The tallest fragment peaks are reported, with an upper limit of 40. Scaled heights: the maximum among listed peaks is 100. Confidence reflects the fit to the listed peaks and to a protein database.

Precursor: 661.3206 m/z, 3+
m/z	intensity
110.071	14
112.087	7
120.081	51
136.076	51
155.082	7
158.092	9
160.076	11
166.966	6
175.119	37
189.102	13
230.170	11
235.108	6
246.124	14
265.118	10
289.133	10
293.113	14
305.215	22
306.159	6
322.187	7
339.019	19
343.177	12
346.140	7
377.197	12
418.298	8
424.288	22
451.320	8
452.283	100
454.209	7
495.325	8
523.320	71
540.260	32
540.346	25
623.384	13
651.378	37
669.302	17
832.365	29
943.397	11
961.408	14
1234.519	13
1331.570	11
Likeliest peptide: (tmtpro)-FAQPGS(-h2o)FEYEYAMR, probability 0.80
Assigned peaks: b1 at 452.283; b2 at 523.320; imm F at 120.081; imm Y at 136.076; b3 at 651.378; y1 at 175.119; y4 at 540.260; y6 at 832.365; a1 at 424.288; whole tag at 305.215; y5 at 669.302; y7 at 961.408; int. EY at 293.113; a3 at 623.384; y3(2+) at 189.102; y10 at 1234.519; y3 at 377.197; y11 at 1331.570; y7-18 at 943.397; y2-17 at 289.133; int. EY-28 at 265.118; y1-17 at 158.092; a2 at 495.325; int. PG at 155.082; imm R-17 at 112.087; int. S(-h2o)FE at 346.140; int. YA at 235.108; y2 at 306.159

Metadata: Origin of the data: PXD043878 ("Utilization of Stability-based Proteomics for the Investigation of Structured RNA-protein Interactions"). The sample is from Homo sapiens. Sample details: strain: LNCaP; material: nuclear lysate. The digesting enzyme was trypsin. MS/MS on Orbitrap Exploris 480, fragmentation by HCD.